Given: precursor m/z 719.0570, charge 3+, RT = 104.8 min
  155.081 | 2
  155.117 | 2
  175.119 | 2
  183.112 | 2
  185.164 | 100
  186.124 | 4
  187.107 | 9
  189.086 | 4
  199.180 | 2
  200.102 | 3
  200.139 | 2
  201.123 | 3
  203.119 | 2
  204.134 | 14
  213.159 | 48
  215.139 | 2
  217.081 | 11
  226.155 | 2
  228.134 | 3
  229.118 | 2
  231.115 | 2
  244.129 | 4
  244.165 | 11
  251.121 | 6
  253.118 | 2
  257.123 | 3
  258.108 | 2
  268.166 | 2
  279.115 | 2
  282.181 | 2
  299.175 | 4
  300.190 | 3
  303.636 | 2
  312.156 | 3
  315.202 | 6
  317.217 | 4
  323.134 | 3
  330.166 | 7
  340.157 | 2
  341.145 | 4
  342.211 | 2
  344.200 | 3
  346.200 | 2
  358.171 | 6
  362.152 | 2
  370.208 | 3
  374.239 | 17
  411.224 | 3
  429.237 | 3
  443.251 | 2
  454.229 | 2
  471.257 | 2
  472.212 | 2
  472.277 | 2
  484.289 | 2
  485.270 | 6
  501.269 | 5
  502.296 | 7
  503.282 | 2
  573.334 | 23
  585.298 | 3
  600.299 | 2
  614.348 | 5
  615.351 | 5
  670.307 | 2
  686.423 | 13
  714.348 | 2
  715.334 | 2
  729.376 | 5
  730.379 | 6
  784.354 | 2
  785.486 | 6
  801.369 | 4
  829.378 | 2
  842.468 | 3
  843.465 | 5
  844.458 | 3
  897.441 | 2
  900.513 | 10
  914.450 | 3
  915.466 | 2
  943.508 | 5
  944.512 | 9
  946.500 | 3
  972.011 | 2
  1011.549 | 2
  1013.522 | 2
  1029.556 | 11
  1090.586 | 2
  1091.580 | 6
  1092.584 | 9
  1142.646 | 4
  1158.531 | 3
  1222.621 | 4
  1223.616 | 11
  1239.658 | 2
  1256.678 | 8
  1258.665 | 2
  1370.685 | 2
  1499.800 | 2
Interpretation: VISELNGK[+58.0055]NIEDVIAQGIGK (moderate)
Neutral mass: 2154.149 Da
Identified fragments: 183.112 internal-IS-H2O, 185.164 a2, 186.124 y2-H2O, 187.107 y2-NH3, 189.086 internal-SE-CO, 200.102 internal-AQ, 200.139 internal-LN-CO, 201.123 internal-IS, 204.134 y2, 213.159 b2, 217.081 internal-SE, 228.134 internal-LN, 244.129 internal-GK[+58.0055], 257.123 internal-AQG, 282.181 b3-H2O, 300.190 b3, 312.156 internal-ISE-H2O, 317.217 y3, 330.166 internal-ISE, 358.171 internal-NGK[+58.0055], 370.208 internal-IAQG, 374.239 y4, 411.224 b4-H2O, 429.237 b4, 443.251 internal-ISEL, 471.257 internal-LNGK[+58.0055], 472.212 internal-NGK[+58.0055]N, 485.270 y5-NH3, 502.296 y5, 573.334 y6, 686.423 y7, 785.486 y8, 900.513 y9, 972.011 y18²⁺, 1011.549 y10-H2O, 1013.522 b9, 1029.556 y10, 1142.646 y11, 1239.658 y12-NH3, 1256.678 y12, 1370.685 b12, 1499.800 y14

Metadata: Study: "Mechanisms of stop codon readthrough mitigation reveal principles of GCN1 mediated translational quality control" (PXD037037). Organisms in this study: Caenorhabditis elegans and Homo sapiens. The protease here was trypsin. The fragmentation method was HCD, and the measurements were made on Q Exactive HF.